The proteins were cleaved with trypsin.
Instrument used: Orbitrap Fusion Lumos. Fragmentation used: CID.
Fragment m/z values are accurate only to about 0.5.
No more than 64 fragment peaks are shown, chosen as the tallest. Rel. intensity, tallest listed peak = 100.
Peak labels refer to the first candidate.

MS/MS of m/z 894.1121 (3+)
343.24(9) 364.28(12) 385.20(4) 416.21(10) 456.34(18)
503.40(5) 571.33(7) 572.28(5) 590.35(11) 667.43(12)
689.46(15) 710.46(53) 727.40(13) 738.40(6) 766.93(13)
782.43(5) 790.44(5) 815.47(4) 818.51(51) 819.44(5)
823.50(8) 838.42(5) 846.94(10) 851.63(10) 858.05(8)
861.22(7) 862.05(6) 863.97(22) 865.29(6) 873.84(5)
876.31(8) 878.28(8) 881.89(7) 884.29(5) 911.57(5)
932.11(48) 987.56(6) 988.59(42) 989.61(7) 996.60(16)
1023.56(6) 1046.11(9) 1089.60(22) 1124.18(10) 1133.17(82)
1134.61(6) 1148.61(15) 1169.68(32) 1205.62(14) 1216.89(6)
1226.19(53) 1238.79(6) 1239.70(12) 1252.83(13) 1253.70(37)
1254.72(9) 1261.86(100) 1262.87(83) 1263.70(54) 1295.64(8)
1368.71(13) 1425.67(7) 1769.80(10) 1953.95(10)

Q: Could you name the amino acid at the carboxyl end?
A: R = arginine.

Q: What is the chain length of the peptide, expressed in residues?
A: The peptide has 22 residues.

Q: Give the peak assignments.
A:
mz,ion
343.24,y(3)
364.28,y(6)++
416.21,b(1)
456.34,y(8)++
503.40,b(2)
590.35,b(3)
689.46,b(4)
710.46,y(6)-NH3
727.40,y(6)
738.40,y(13)++
766.93,y(14)++
790.44,a(5)
818.51,b(5)
819.44,b(5) isotope
823.50,y(7)-NH3
846.94,y(15)++
911.57,y(8)
932.11,y(17)++
987.56,y(18)-H2O++
988.59,b(7)
989.61,b(7) isotope
996.60,y(18)++
1023.56,y(9)-NH3
1046.11,y(19)++
1089.60,y(20)++
1124.18,y(21)-H2O++
1133.17,y(21)++
1148.61,b(8)
1169.68,b(19)++
1205.62,b(9)
1253.70,b(21)++
1295.64,y(12)-NH3
1368.71,b(10)
1425.67,b(11)
1769.80,b(14)
1953.95,b(16)

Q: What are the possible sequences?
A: [+229.1629]-WSSVEAVC[+57.0215]GYGSQEALPMRPAR [99%]

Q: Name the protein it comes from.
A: TAF6-like RNA polymerase II p300/CBP-associated factor-associated factor 65 kDa subunit 6L (TAF6L, Q9Y6J9), residues 74 to 95.